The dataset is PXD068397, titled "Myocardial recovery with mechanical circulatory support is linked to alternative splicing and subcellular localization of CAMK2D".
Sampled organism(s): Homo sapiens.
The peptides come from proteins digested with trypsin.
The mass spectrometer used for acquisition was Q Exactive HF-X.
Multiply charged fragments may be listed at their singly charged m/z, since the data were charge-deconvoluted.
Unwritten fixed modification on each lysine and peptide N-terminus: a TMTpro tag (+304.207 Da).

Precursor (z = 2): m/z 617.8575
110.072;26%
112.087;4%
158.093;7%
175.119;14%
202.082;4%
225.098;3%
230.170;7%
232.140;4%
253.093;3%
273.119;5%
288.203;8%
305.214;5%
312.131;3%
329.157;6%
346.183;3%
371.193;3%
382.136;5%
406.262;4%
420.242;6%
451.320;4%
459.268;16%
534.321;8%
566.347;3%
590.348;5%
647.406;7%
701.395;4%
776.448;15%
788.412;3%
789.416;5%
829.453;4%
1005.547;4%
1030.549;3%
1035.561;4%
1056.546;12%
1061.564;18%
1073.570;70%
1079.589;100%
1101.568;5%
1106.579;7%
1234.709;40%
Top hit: TQLEINGR - 0.99
Chemical formula: C46[13C]7H92N14[15N]2O17
Matched intensity: 31%
Neutral mass: 1233.700 Da
Identified fragments: 112.09: R-17 immonium | 158.09: y1-17 | 175.12: y1 | 232.14: y2 | 305.21: whole tag | 329.16: y3-17 | 346.18: y3 | 371.19: int(QLE) | 406.26: b1 | 459.27: y4 | 534.32: b2 | 647.41: b3 | 701.40: y6 | 776.45: b4 | 829.45: y7 | 1234.71: precursor